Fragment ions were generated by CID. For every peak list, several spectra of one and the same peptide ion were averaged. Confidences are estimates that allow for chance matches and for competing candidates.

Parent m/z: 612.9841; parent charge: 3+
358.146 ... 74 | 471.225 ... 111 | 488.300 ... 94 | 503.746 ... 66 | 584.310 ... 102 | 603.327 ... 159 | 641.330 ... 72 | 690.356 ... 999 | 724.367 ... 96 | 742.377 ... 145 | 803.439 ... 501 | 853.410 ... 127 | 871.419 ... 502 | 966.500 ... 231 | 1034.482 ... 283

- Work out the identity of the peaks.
  488.30 = y4, 603.33 = y5, 690.36 = y6, 803.44 = y7, 966.50 = y8, 358.15 = b3, 471.23 = b4, 584.31 = b5, 641.33 = b6, 742.38 = b7, 871.42 = b8, 1034.48 = b9, 724.37 = b7-H2O, 853.41 = b8-H2O

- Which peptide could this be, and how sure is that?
  #1 YGHIIGTEYLSDLVEK (prob. 99%)

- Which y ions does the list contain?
  y4, y5, y6, y7 and y8.